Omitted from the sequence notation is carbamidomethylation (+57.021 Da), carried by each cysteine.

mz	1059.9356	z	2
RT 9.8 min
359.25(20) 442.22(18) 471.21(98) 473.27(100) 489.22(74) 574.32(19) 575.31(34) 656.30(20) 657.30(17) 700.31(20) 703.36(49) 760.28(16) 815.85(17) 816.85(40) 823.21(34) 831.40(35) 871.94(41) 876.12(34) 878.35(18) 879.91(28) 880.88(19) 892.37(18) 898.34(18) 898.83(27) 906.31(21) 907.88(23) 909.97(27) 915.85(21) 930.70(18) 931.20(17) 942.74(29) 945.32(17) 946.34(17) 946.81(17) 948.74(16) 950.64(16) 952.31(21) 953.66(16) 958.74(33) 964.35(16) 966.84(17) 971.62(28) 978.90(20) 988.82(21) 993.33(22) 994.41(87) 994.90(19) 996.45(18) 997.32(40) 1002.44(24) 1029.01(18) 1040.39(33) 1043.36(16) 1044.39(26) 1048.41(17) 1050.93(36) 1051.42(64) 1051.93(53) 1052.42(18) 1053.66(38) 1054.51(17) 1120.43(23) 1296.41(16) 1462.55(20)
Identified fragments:
473.27 y4
574.32 y5
703.36 y6
831.40 y7
1462.55 y12
815.85 y14^2
879.91 y15^2
489.22 b5
657.30 b7
1044.39 b10
359.25 y3-NH3
471.21 b5-H2O
898.34 b9-NH3
1051.42 precursor-H2O^2
Proposed sequence: SEGSQPAEEEEDQETPSRN
How sure: 99%
Mods: none
Theoretical neutral mass: 2117.8621 Da
Mass error: -2.6 ppm
Matched intensity: 32%
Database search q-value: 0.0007
Protein match: Apoptotic chromatin condensation inducer in the nucleus (ACIN1, Q9UKV3)
Residues: 240-258
Species: Homo sapiens
Termini: one end was not made by the enzyme
Order taken from the database: S1-S4, P6-A7, E11-D12, P16-N19

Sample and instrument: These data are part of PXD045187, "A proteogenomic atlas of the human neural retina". Derived from Homo sapiens. Sample conditions: material: neural retina; clinical group: healthy (no visual impairment). The sample was digested using chymotrypsin. Spectra from timsTOF Pro 2. Low-resolution MS/MS; allow 0.5 m/z on fragment masses.